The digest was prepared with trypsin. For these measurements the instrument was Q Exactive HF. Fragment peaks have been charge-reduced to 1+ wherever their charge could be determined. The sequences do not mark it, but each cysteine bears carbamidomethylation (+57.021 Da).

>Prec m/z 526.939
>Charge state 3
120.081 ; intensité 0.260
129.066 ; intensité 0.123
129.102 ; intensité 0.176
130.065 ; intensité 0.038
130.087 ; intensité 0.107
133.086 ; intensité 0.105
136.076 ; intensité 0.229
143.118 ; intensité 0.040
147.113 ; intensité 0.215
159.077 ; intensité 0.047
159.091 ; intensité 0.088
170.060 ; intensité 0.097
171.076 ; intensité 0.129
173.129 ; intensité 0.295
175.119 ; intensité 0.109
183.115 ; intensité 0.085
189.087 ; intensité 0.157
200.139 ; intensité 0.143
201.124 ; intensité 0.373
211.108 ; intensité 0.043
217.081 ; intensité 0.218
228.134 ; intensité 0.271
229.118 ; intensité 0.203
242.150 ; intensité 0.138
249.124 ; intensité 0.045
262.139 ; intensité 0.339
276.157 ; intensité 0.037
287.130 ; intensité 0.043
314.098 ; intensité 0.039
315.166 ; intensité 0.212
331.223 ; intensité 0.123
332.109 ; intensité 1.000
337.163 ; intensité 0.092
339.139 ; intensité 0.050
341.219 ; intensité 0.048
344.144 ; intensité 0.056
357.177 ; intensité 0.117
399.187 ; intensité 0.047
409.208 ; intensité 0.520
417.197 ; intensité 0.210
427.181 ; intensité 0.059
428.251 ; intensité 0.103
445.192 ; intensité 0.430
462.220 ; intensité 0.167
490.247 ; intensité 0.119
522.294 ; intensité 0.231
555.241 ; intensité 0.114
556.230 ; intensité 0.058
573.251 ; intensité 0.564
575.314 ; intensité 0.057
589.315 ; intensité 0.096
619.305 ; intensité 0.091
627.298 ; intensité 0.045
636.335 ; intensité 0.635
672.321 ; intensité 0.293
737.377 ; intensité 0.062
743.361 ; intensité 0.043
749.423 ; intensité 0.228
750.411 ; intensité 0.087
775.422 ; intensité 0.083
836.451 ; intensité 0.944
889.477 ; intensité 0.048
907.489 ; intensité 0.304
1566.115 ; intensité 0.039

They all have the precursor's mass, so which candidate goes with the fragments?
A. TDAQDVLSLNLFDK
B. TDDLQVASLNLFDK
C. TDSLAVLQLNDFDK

Choose B, TDDLQVASLNLFDK.

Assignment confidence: 99%
Ions assigned: 332.11: b3+; 836.45: y7+; 636.34: y5+; 573.25: b5+; 409.21: y3+; 445.19: b4+; 201.12: SL internal; 262.14: y2+; 907.49: y8+; 173.13: SL-CO internal; 672.32: b6+; 228.13: QV internal; 120.08: imm. F; 522.29: y4+; 749.42: y6+; 217.08: b2+; 147.11: y1+; 315.17: SLN internal; 417.20: a4+; 229.12: DL internal; 129.10: y1-H2O+; 189.09: a2+; 200.14: QV-CO internal; 242.15: LQ internal; 357.18: DLQ internal; 555.24: b5-H2O+; 130.09: y1-NH3+; 428.25: SLNL internal; 619.31: y5-NH3+; 427.18: b4-H2O+; 556.23: b5-NH3+; 344.14: DDL internal; 341.22: LQV internal; 889.48: y8-H2O+; 159.08: AS internal; 743.36: b7+; 314.10: b3-H2O+